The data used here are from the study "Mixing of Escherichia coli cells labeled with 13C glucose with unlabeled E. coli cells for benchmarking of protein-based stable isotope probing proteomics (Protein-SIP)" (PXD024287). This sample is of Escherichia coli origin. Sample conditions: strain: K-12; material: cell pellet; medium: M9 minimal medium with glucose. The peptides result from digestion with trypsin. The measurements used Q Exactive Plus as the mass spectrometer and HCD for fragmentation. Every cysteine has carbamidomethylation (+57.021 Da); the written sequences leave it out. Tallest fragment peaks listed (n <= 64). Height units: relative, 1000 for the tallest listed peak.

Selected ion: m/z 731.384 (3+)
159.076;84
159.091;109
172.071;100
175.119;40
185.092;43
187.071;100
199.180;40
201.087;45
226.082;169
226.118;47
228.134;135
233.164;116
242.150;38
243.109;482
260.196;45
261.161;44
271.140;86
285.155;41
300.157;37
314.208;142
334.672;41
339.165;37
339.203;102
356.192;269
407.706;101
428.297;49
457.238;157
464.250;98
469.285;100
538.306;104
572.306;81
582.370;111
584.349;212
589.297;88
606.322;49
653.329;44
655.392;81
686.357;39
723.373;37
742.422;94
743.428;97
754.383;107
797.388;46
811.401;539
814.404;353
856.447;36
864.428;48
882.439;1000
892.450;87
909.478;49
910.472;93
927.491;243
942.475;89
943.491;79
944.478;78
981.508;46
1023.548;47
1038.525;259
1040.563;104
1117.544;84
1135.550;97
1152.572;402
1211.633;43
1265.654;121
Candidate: NQLTTQQLINGVAGTDFMLK [99%]
Molecular formula: C95H158N26O31S
Calculated mass: 2191.1307 Da
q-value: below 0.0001
Species: Escherichia coli
Stretches of unproven order: N1-Q2, T5-Q7, F17-M18, L19-K20
Peak assignments:
159.076;84 internal GT
159.091;109 ?
172.071;100 internal NG
175.119;40 ?
185.092;43 ?
187.071;100 ?
199.180;40 ?
201.087;45 ?
226.082;169 b2-NH3
226.118;47 ?
228.134;135 internal IN
233.164;116 ?
242.150;38 internal QL
243.109;482 b2
260.196;45 y2
261.161;44 ?
271.140;86 internal NGV
285.155;41 internal ING
300.157;37 ?
314.208;142 ?
334.672;41 ?
339.165;37 b3-NH3
339.203;102 ?
356.192;269 b3
407.706;101 ?
428.297;49 ?
457.238;157 b4
464.250;98 ?
469.285;100 ?
538.306;104 y4
572.306;81 ?
582.370;111 ?
584.349;212 ?
589.297;88 ?
606.322;49 ?
653.329;44 y5
655.392;81 ?
686.357;39 ?
723.373;37 ?
742.422;94 ?
743.428;97 ?
754.383;107 y6
797.388;46 b7-NH3
811.401;539 y7
814.404;353 b7
856.447;36 ?
864.428;48 y8-H2O
882.439;1000 y8
892.450;87 ?
909.478;49 b8-H2O
910.472;93 b8-NH3
927.491;243 b8
942.475;89 ?
943.491;79 ?
944.478;78 ?
981.508;46 y9
1023.548;47 b9-NH3
1038.525;259 y10
1040.563;104 b9
1117.544;84 ?
1135.550;97 y11-NH3
1152.572;402 y11
1211.633;43 b11
1265.654;121 y12